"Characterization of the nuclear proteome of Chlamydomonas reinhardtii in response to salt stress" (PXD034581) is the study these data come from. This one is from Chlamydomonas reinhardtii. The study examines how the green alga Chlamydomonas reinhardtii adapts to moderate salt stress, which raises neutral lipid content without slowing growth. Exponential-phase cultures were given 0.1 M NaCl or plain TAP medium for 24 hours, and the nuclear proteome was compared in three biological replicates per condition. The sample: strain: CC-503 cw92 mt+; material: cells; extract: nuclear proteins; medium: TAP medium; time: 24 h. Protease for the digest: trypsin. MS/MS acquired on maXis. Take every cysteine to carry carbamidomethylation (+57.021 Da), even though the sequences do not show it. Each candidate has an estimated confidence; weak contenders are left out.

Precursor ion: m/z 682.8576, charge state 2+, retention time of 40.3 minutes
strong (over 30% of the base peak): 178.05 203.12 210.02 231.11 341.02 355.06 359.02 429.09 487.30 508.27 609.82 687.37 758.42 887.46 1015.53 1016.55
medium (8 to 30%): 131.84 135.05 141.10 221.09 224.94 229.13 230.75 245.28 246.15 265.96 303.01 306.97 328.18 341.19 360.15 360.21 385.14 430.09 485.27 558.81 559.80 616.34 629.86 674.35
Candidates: {"FTTKEAAEAAVAR": "99%"}
Mods: none | Molecular formula: C59H97N17O20 | Calculated monoisotopic mass: 1363.7096 Da | Mass error: -6.5 ppm | Cleavages seen: 7 of 12 | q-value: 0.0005 | Protein's organism: Chlamydomonas reinhardtii | Measured neutral mass: 1363.701 Da
Fragment assignments: 487.30 is y5, 616.34 is y6, 687.37 is y7, 758.42 is y8, 887.46 is y9, 1015.53 is y10, 508.27 is y10++, 558.81 is y11++, 229.13 is y2-NH3, 231.11 is b2-H2O, 674.35 is prec-NH3++